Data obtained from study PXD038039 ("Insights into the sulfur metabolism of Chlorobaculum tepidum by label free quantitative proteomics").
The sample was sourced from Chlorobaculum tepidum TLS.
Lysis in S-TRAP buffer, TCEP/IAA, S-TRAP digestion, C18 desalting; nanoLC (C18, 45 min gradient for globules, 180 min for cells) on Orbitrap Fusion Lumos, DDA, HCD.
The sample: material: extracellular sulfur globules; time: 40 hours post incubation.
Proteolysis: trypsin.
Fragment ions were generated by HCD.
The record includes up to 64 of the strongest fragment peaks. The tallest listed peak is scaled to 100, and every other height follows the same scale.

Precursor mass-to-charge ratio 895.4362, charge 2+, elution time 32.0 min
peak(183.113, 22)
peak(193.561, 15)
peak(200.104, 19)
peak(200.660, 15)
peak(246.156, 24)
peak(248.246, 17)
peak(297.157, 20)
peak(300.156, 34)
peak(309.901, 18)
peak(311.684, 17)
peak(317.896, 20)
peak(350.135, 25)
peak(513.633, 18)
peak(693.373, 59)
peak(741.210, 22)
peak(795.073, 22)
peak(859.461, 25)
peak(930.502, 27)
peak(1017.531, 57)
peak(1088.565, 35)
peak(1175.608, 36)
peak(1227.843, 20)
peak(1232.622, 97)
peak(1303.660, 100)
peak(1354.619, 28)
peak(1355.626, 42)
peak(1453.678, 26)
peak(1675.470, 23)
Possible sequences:
* ESAAQAGSASASVNEALAR (confidence 0.90)
Mods: none
Matched intensity: 48%
Bonds covered: 8 of 18
Protein: YknX-like C-terminal permuted SH3-like domain-containing protein (CT1221, Q8KD34)
Residues: 101-119
Organism: Chlorobaculum tepidum
Order not shown by the fragments: E1-Q5, S12-L17, A18-R19
Peak assignments: 200.104 = int(AQ), 246.156 = y2, 859.461 = y8, 930.502 = y9, 1017.531 = y10, 1088.565 = y11, 1175.608 = y12, 1232.622 = y13, 1303.660 = y14